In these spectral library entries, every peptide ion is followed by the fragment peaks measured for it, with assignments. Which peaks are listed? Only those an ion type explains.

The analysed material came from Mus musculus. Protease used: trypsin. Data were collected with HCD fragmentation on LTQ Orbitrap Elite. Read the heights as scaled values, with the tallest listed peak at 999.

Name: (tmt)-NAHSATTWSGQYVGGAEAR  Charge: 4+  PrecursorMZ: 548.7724
822.419;85 y8,
710.368;91 b5,
659.348;170 y7,
639.342;74 b4,
560.280;606 y6,
552.314;110 b3,
540.779;78 b8-H2O++,
524.322;52 a3,
503.260;64 y5,
456.748;55 b7++,
447.736;120 b7-H2O++,
415.252;77 b2,
406.217;104 b6++,
397.213;152 b6-H2O++,
355.695;92 b5++,
346.692;52 b5-H2O++,
320.174;114 b4++,
276.659;66 b3++,
246.156;123 y2,
230.171;571 whole tag,
229.130;77 y2-NH3,
186.088;121 internal GQ,
175.120;219 y1,
159.092;272 imm(W),
158.093;88 y1-NH3,
136.076;999 imm(Y),
112.087;65 imm(R-NH3),
110.071;81 imm(H),
101.071;108 imm(Q)
Certainty: 99%